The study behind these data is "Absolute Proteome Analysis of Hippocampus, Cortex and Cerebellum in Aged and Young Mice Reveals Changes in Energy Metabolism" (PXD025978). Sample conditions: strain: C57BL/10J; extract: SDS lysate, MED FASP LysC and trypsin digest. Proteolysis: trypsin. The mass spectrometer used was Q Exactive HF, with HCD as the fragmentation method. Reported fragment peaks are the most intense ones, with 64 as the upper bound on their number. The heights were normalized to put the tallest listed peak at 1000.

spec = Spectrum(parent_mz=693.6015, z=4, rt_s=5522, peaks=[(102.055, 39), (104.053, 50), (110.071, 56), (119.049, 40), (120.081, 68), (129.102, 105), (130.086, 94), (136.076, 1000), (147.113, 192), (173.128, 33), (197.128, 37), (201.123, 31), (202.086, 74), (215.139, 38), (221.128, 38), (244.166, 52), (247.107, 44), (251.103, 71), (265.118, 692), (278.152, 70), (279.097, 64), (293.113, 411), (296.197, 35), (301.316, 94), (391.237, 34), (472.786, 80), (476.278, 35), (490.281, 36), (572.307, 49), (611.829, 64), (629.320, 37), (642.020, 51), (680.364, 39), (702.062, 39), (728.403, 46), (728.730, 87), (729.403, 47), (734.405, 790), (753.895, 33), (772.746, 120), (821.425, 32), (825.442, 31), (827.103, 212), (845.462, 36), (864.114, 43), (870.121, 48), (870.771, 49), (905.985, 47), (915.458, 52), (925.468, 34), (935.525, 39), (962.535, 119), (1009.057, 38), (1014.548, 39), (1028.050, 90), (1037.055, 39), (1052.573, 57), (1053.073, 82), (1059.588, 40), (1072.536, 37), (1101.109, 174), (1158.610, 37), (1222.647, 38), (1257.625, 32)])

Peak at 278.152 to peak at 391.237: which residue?
Spacing 113.085 -> leucine or isoleucine (L/I), residue mass 113.084.

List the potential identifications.
YEYDPSFAIRGLHYDVQRAVLMK
Confidence: firm

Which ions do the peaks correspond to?
immonium E 102.055 | immonium M 104.053 | immonium H 110.071 | immonium F 120.081 | y1-H2O+ 129.102 | y1-NH3+ 130.086 | immonium Y 136.076 | y1+ 147.113 | internal YD-CO 251.103 | a2+ 265.118 | y2+ 278.152 | internal YD 279.097 | b2+ 293.113 | y3+ 391.237 | y8++ 472.786 | y10++ 611.829 | y11++ 680.364 | y18+++ 702.062 | y12-NH3++ 728.403 | y19+++ 734.405 | y20+++ 772.746 | y21+++ 827.103 | y22+++ 870.121 | y16++ 935.525 | y17++ 1009.057 | y18++ 1052.573 | y18++ iso1 1053.073 | y9+ 1059.588 | y19++ 1101.109 | y20++ 1158.610 | y10+ 1222.647

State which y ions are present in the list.
y1, y2, y3, y8, y9, y10, y11, y16, y17, y18, y19, y20, y21 and y22.

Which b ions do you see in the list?
b2.

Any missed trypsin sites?
The sequence shows 2: after R10 and R18.

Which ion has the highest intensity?
Assignment for m/z 136.076: immonium Y, i.e. the immonium ion of tyrosine.